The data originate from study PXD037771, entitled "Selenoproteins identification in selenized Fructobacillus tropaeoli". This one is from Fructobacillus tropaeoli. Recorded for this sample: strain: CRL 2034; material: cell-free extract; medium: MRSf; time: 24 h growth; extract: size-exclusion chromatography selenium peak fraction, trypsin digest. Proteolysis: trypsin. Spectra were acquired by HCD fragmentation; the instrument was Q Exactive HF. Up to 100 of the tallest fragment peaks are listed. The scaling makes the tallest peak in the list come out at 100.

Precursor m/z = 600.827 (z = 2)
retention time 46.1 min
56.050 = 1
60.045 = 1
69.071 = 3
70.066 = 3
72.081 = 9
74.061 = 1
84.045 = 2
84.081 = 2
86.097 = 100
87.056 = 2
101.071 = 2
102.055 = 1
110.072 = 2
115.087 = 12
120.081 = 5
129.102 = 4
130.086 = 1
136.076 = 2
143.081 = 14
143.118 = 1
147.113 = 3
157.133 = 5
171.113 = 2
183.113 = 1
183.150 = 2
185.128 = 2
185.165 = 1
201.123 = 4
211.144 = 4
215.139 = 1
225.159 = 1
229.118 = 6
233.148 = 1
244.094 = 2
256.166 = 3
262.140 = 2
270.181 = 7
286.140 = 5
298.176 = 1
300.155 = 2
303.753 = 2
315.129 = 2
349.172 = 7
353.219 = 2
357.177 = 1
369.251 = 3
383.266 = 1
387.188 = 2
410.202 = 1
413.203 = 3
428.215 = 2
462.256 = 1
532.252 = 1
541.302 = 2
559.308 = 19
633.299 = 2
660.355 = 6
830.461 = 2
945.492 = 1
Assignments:
ion	m/z
y1+	147.113
y2+	262.140
y3+	349.172
y4+	462.256
y5+	559.308
y6+	660.355
y8+	830.461
y9+	945.492
b2+	143.081
b3+	256.166
b5+	428.215
b6+	541.302
y1-H2O+	129.102
y1-NH3+	130.086
b5-H2O+	410.202
a2+	115.087
int. GL-CO	143.118
int. AI-CO	157.133
int. GL	171.113
int. LS-H2O	183.113
int. PL-CO	183.150
int. AI	185.128
int. LS	201.123
int. PL	211.144
int. LT	215.139
int. ID	229.118
int. IDG	286.140
int. PLS	298.176
int. AID	300.155
int. AIDG	357.177
int. DGLT	387.188
int. PLSD	413.203
imm S	60.045
imm P	70.066
imm T	74.061
imm K-NH3	84.081
imm L/I	86.097
Sequence: AAIDGLTPLSDK
Certainty: 0.99
Mods: none
Chemical formula: C52H89N13O19
Monoisotopic mass: 1199.6398 Da
Backbone bonds with an ion: 10 of 11
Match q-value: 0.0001
Protein's organism: Fructobacillus tropaeoli
Order not shown by the fragments: none